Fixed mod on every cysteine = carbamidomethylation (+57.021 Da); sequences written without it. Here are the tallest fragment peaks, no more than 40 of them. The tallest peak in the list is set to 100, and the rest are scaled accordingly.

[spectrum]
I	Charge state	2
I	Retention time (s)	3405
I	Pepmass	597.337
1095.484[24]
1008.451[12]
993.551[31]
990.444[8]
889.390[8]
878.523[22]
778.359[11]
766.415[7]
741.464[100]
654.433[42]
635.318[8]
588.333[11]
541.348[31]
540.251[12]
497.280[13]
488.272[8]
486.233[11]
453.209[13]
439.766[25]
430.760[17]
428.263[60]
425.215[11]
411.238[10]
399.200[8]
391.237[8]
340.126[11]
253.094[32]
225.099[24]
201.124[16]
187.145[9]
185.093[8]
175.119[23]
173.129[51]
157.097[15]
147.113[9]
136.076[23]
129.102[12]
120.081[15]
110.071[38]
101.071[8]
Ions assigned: 110.07 [immonium H]; 129.10 [internal-VG-CO]; 157.10 [internal-VG]; 173.13 [a2]; 175.12 [y1]; 201.12 [b2]; 225.10 [internal-HS]; 253.09 [internal-DH]; 340.13 [internal-DHS]; 411.24 [y4-NH3]; 425.22 [a4]; 428.26 [y4]; 430.76 [y8-H2O 2+]; 439.77 [y8 2+]; 453.21 [b4]; 488.27 [y9-H2O 2+]; 497.28 [y9 2+]; 541.35 [y5]; 588.33 [precursor-H2O 2+]; 635.32 [b6-H2O]; 654.43 [y6]; 741.46 [y7]; 766.42 [b7]; 878.52 [y8]; 993.55 [y9]
Shortlist: {"TVDHSLLPVGR": "near certain, 99%"}
Taxon: Zalophus californianus
Cleavage: one end was not made by the enzyme
Order taken from the database: T1-V2, P8-G10

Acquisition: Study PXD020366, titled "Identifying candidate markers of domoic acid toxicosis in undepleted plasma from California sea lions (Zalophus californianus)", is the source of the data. The sample analysed here came from Zalophus californianus. Digestion of the proteins employed trypsin. Instrument: Orbitrap Fusion Lumos.